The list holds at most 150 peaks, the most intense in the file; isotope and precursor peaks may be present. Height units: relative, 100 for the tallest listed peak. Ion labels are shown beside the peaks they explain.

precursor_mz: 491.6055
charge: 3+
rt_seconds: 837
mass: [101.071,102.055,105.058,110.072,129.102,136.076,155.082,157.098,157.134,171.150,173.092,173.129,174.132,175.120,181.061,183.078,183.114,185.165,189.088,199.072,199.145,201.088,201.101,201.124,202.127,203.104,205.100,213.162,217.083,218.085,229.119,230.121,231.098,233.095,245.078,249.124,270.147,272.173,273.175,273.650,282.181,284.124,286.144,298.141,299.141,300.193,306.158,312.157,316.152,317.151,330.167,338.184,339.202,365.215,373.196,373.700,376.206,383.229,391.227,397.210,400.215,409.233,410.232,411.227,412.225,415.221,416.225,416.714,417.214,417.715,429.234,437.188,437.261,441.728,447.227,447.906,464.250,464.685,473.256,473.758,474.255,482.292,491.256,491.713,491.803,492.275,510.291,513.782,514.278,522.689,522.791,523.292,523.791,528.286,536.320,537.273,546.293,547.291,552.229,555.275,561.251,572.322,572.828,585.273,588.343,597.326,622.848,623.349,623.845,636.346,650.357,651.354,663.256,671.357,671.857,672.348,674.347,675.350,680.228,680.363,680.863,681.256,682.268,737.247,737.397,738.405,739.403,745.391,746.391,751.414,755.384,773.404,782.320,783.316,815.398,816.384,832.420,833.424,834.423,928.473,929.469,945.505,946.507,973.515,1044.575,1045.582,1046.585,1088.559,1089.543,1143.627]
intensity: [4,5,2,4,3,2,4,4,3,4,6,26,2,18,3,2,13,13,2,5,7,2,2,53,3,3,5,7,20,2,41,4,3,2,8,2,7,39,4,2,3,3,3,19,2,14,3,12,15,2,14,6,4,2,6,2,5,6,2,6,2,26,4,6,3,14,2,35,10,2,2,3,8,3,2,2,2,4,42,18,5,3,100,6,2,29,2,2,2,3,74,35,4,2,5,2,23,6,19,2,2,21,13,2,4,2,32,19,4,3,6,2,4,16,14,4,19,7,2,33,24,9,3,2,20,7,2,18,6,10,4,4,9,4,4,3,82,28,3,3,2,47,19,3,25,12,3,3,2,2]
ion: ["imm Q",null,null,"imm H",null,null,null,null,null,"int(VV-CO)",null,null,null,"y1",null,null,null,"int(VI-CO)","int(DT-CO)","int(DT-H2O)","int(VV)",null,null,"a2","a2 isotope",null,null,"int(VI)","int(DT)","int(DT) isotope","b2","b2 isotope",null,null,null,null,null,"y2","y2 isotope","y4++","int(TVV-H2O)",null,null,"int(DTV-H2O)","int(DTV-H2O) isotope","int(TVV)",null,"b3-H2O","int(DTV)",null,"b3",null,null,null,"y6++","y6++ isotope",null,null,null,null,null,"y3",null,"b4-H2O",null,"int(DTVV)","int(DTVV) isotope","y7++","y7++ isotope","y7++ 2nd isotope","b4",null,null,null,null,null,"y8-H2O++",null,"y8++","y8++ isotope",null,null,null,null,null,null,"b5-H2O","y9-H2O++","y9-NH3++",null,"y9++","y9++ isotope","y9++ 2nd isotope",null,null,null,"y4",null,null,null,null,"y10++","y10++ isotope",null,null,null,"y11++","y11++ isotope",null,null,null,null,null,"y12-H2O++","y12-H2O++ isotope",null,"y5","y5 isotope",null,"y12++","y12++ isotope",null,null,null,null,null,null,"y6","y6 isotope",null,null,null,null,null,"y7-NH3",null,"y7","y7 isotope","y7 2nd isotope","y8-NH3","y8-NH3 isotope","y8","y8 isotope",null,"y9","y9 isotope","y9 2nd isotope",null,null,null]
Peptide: IDTVVISAQHHPR, 0.99
PTMs: none; Mass error: +3.5 ppm; Protein: S-adenosylmethionine synthase (metK, A0A1M6I210); Protein positions: 192-204; Neutral mass: 1471.795 Da

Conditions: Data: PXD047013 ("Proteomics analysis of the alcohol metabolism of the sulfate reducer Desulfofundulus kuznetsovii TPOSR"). The specimen is from Desulfofundulus sp. TPOSR. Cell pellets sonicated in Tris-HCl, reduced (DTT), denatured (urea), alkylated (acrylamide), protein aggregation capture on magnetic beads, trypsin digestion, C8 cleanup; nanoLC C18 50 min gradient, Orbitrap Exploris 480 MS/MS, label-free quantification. Sample conditions: strain: TPOSR (DSM 110707); genome: GCF_011393055.1; material: cells; treatment: lactate (20 mM) as electron donor; time: mid-exponential phase. Enzyme used for proteolysis: trypsin. Fragmentation by HCD; spectra measured on Orbitrap Exploris 480.